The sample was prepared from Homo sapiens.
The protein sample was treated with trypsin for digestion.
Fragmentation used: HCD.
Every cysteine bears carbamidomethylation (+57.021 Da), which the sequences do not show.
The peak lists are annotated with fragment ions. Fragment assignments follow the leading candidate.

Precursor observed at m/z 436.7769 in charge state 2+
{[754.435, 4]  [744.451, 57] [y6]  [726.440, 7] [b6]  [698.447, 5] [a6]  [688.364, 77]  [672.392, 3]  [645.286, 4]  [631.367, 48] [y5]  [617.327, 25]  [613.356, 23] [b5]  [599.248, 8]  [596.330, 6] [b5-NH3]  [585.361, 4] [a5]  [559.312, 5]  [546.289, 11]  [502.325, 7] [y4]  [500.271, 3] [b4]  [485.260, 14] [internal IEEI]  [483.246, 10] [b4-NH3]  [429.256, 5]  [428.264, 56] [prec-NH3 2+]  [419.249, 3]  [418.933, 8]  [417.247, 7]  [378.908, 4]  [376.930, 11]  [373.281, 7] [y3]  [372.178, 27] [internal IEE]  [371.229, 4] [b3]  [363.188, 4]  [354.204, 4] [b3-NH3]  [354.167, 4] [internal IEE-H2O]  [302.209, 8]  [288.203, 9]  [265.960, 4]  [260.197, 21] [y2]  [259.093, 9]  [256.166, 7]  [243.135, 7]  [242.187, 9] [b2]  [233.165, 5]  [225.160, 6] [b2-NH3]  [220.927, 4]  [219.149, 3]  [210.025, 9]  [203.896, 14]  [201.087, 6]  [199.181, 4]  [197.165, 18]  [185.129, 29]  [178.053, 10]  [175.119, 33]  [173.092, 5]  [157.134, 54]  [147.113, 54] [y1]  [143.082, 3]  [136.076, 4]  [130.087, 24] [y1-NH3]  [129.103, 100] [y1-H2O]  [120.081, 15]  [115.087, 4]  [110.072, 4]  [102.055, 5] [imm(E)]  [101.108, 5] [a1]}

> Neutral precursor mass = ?
Result 871.539 Da; calc: (m/z − 1.00728) × 2.

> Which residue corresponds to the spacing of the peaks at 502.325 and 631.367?
The residue mass of glutamate (E) is 129.043, which matches the gap of 129.042.

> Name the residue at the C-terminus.
Residue: lysine (K).

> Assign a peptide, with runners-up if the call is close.
KIEEILK
Match probability: 99%
Likely interfering peptide: ALAAEEIR, 2+, precursor 436.75. Ions: y1 175.119, b2 185.129, b3 256.166, y2 288.203, y3 417.247, y4 546.289, y5 617.327, y6 688.364